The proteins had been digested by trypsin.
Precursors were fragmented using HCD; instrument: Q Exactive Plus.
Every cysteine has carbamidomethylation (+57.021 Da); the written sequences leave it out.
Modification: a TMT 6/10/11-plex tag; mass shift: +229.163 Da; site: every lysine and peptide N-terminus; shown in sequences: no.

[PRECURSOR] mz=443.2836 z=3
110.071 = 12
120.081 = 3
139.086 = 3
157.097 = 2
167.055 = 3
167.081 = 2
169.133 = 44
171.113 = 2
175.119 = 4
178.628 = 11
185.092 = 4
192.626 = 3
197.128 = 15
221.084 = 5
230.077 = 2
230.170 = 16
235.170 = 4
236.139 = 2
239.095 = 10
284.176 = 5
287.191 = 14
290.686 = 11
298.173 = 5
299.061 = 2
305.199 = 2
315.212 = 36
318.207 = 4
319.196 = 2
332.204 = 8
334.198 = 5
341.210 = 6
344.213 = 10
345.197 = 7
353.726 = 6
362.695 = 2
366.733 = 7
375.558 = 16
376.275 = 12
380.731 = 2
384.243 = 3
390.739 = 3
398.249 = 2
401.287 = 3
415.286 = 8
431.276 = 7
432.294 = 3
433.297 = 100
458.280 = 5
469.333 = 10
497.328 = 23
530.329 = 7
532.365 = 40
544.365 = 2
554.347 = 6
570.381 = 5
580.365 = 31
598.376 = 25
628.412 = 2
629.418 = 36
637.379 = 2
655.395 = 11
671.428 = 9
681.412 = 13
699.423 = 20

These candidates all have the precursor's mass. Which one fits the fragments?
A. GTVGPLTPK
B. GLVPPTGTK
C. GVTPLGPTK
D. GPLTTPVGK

Answer: D

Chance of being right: 0.99
Identified fragments: 376.275 [y1], 433.297 [y2], 532.365 [y3], 629.418 [y4], 315.212 [y4++], 287.191 [b1], 384.243 [b2], 497.328 [b3], 598.376 [b4], 699.423 [b5], 415.286 [y2-H2O], 580.365 [b4-H2O], 681.412 [b5-H2O], 469.333 [a3], 570.381 [a4], 671.428 [a5], 157.097 [internal-VG], 169.133 [internal-PV-CO], 197.128 [internal-PV], 298.173 [internal-TPV], 230.170 [intact tag]